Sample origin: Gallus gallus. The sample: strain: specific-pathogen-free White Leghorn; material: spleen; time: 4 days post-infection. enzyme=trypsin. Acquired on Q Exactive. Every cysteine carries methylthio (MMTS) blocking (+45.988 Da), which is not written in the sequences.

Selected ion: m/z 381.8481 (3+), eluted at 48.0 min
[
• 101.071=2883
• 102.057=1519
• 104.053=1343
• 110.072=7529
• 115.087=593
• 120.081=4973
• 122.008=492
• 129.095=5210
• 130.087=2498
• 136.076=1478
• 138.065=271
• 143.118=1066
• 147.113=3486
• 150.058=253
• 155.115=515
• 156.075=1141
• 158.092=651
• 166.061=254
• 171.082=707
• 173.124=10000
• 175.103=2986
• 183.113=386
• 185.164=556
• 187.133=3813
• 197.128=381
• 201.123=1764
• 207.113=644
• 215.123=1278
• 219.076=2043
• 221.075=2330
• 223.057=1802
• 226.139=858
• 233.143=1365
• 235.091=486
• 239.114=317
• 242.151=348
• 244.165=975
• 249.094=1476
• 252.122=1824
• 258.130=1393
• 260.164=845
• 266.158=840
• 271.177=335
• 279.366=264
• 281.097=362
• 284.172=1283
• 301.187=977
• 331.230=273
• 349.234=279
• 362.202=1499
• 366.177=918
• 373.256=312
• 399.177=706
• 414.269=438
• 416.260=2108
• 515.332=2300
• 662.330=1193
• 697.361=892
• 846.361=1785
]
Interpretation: TVPCGNELHK, probability 0.98
Modifications: only the fixed ones
Molecular formula: C47H78N14O15S2
Monoisotopic mass: 1142.5212 Da
Precursor mass error: +1.1 ppm
Protein match: RAB31, member RAS onco family (RAB31, A0A8V0X962)
Protein's organism: Gallus gallus
Precursor neutral mass: 1142.522 Da
Assigned peaks:
[
• 101.071=2883 "unknown"
• 102.057=1519 "unknown"
• 104.053=1343 "unknown"
• 110.072=7529 "Imm-H"
• 115.087=593 "unknown"
• 120.081=4973 "unknown"
• 122.008=492 "unknown"
• 129.095=5210 "unknown"
• 130.087=2498 "y1-NH3"
• 136.076=1478 "unknown"
• 138.065=271 "unknown"
• 143.118=1066 "unknown"
• 147.113=3486 "y1"
• 150.058=253 "unknown"
• 155.115=515 "unknown"
• 156.075=1141 "unknown"
• 158.092=651 "unknown"
• 166.061=254 "unknown"
• 171.082=707 "unknown"
• 173.124=10000 "unknown"
• 175.103=2986 "unknown"
• 183.113=386 "b2-H2O"
• 185.164=556 "unknown"
• 187.133=3813 "unknown"
• 197.128=381 "unknown"
• 201.123=1764 "b2"
• 207.113=644 "unknown"
• 215.123=1278 "unknown"
• 219.076=2043 "unknown"
• 221.075=2330 "unknown"
• 223.057=1802 "unknown"
• 226.139=858 "unknown"
• 233.143=1365 "unknown"
• 235.091=486 "unknown"
• 239.114=317 "unknown"
• 242.151=348 "unknown"
• 244.165=975 "unknown"
• 249.094=1476 "unknown"
• 252.122=1824 "unknown"
• 258.130=1393 "unknown"
• 260.164=845 "unknown"
• 266.158=840 "unknown"
• 271.177=335 "unknown"
• 279.366=264 "unknown"
• 281.097=362 "unknown"
• 284.172=1283 "y2"
• 301.187=977 "unknown"
• 331.230=273 "unknown"
• 349.234=279 "unknown"
• 362.202=1499 "unknown"
• 366.177=918 "unknown"
• 373.256=312 "unknown"
• 399.177=706 "unknown"
• 414.269=438 "unknown"
• 416.260=2108 "unknown"
• 515.332=2300 "unknown"
• 662.330=1193 "unknown"
• 697.361=892 "y6"
• 846.361=1785 "y7"
]